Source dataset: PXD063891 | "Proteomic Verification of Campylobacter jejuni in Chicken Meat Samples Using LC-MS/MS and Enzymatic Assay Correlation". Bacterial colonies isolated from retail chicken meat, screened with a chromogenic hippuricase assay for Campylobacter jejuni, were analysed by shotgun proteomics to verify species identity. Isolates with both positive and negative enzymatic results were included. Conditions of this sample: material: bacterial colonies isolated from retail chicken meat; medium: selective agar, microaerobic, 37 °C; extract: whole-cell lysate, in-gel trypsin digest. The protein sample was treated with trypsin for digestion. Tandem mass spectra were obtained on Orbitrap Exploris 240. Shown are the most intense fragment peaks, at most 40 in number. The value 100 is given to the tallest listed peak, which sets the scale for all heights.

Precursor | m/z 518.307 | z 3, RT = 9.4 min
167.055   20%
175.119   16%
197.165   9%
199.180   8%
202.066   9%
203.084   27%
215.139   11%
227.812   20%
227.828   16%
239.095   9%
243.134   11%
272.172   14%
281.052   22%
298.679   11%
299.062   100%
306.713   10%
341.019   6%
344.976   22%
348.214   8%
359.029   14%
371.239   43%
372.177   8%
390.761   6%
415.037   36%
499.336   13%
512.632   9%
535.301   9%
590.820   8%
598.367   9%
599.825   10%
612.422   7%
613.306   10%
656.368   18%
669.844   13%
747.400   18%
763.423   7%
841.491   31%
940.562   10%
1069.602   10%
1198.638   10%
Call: KLLEEVGGDIKPVR (high)
Modified residues: none
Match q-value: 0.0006
Neutral mass: 1551.899 Da
Residues whose order the peaks leave open: K1-L2, G7-D9, P12-V13
Assignments: 371.239 (y3); 841.491 (y8); 656.368 (y12++); 175.119 (y1); 499.336 (y4); 1198.638 (y11); 1069.602 (y10); 599.825 (y11++); 940.562 (y9); 306.713 (y5++); 512.632 (parent-NH3+++); 535.301 (y10++); 372.177 (internal-LEE); 590.820 (y11-H2O++); 612.422 (y5)